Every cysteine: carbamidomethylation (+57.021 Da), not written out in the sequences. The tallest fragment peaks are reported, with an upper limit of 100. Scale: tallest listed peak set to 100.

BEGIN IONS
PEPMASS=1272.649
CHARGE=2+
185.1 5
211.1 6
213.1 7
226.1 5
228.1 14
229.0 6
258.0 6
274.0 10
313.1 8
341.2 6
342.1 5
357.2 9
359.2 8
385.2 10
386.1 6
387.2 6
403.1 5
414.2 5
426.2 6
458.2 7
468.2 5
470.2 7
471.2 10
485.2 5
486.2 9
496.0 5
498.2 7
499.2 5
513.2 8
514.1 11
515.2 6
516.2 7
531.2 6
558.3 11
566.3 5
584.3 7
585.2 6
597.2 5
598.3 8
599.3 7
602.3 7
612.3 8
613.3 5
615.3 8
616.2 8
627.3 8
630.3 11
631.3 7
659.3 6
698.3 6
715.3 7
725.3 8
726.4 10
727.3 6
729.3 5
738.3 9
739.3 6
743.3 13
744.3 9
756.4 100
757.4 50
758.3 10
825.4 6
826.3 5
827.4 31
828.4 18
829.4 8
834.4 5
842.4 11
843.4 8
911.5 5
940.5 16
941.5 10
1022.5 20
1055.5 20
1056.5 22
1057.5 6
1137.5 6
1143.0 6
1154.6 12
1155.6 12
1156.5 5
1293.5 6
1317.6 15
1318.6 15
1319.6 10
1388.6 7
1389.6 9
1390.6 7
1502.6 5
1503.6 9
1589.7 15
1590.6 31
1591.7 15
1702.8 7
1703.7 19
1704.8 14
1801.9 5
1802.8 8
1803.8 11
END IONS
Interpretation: VQETGDIVISNAYVDLAPTSGTSAK(+8)
Confidence in the match: almost certain
Elemental formula: C103[13C]6H178N26[15N]2O41
Share of listed intensity explained: 52%
Source protein: Peroxisomal multifunctional enzyme type 2 (HSD17B4, P51659)
Residues: 590-614
Precursor neutral mass: 2543.283 Da
Marked peaks: 756.4 [y8], 757.4 [y8 isotope], 827.4 [y9], 1055.5 [y11], 828.4 [y9 isotope], 940.5 [y10], 1317.6 [y13], 1318.6 [y13 isotope], 1589.7 [y16], 228.1 [b2], 743.3 [b7], 1154.6 [y12], 842.4 [b8], 558.3 [y6], 630.3 [b6], 941.5 [y10 isotope], 726.4 [b7-NH3], 471.2 [y5], 357.2 [b3], 738.3 [y8-H2O], 725.3 [b7-H2O], 313.1 [y3], 843.4 [b8 isotope], 612.3 [b6-H2O], 458.2 [b4], 498.2 [b5-NH3], 1702.8 [y17], 1388.6 [y14], 1390.6 [b13], 715.3 [a7], 602.3 [a6], 211.1 [b2-NH3], 825.4 [b8-NH3], 1137.5 [y12-NH3], 515.2 [b5], 659.3 [y7], 414.2 [y4], 226.1 [y2], 1502.6 [y15], 1156.5 [b11], 1801.9 [y18]

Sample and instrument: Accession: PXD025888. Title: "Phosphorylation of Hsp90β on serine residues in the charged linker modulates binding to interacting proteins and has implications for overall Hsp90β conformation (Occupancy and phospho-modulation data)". Origin (species): Homo sapiens. Which instrument? Orbitrap Fusion. Fragment masses are of low resolution, good to about 0.5 m/z.